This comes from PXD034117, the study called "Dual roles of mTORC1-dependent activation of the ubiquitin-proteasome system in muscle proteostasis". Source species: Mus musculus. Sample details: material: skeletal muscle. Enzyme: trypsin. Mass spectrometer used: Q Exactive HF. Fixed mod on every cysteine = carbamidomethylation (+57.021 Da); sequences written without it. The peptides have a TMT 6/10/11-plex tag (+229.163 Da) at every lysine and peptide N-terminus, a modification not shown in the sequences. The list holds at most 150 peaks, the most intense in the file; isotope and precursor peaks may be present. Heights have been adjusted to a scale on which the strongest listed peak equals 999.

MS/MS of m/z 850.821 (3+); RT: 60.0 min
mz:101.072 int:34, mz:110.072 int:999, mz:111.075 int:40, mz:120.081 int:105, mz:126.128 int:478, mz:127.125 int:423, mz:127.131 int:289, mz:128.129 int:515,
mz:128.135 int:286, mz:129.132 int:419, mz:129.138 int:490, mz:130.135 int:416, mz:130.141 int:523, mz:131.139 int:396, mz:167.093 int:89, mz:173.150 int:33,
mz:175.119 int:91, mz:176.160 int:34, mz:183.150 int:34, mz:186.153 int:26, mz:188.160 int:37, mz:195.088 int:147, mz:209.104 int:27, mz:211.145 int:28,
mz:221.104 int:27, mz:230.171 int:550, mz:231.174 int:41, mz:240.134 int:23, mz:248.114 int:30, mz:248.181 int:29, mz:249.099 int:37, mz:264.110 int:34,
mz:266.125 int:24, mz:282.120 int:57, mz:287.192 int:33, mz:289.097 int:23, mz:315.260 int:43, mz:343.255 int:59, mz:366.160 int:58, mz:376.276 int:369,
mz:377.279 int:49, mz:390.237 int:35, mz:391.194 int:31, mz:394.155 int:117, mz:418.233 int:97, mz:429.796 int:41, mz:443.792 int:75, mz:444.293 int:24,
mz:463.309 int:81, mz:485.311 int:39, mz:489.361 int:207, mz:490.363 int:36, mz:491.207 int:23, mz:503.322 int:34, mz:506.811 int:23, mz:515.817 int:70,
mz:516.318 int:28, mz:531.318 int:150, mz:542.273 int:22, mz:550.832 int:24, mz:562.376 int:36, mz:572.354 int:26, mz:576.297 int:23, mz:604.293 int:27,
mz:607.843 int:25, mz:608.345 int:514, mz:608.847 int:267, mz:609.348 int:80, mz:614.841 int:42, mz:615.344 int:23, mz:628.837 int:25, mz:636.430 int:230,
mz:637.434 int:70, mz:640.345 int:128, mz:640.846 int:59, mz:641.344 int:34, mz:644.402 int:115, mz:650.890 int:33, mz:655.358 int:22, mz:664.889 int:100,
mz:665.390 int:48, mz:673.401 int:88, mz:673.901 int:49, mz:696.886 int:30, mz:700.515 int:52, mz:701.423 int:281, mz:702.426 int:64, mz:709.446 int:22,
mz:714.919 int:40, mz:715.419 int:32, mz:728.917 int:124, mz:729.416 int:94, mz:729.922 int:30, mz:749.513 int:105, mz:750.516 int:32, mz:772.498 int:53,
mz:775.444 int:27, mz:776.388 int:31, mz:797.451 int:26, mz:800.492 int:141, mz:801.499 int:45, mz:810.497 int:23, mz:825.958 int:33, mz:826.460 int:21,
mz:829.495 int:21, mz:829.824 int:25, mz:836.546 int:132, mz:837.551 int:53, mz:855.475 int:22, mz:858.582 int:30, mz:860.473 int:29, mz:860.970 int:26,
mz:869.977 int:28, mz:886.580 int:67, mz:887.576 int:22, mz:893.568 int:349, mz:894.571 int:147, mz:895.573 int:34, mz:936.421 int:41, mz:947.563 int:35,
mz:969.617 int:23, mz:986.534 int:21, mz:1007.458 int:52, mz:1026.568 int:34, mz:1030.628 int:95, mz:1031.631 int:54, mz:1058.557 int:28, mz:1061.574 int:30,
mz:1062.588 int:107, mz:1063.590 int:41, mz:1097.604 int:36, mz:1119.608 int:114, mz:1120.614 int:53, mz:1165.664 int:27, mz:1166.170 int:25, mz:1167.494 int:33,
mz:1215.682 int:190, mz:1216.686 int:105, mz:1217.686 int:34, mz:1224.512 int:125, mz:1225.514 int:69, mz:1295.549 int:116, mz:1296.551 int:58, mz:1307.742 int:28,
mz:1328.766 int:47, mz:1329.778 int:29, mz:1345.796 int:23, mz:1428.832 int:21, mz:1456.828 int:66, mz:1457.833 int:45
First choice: LKGEMM[Oxidation]DLQHGSLFLK
ID confidence: uncertain
Alternatives: LKGEM[Oxidation]MDLQHGSLFLK [outside chance]
Protein's organism: Mus musculus
What each peak is, assuming the first: imm(H) at 110.072, cleaved tag at 230.171, reporter ion at 130.141, reporter ion at 128.129, reporter ion at 129.138, reporter ion at 126.128, reporter ion at 127.125, reporter ion at 129.132, reporter ion at 130.135, reporter ion at 131.139, y1 at 376.276, y6 at 893.568, reporter ion at 127.131, reporter ion at 128.135, y3 at 636.430, y2 at 489.361, b7-CH4SO at 1215.682, y6 iso1 at 894.571, y5 at 836.546, b7 2+ at 640.345, imm(F) at 120.081, b7-CH4SO iso1 at 1216.686, y4 at 749.513, y7 at 1030.628, b4 2+ at 443.792, y7 2+ at 515.817, y3 iso1 at 637.434, b4 at 886.580, b9-CH4SO at 1456.828, b1 at 343.255, b7 2+ iso1 at 640.846, internal HGS at 282.120, y7 iso1 at 1031.631, y5 iso1 at 837.551, b2 at 700.515, y1 iso1 at 377.279, b8-CH4SO at 1328.766, b9-CH4SO iso1 at 1457.833, a1 at 315.260, cleaved tag iso1 at 231.174, imm(H) iso1 at 111.075, y2 iso1 at 490.363, y6 iso2 at 895.573, imm(Q) at 101.072, b7-CH4SO iso2 at 1217.686, internal HGS-H2O at 264.110, b7 2+ iso2 at 641.344, y4 iso1 at 750.516, a4 at 858.582, b8 2+ at 696.886, b8-CH4SO iso1 at 1329.778, y7 2+ iso1 at 516.318, b4 2+ iso1 at 444.293, y7-H2O 2+ at 506.811, b4 iso1 at 887.576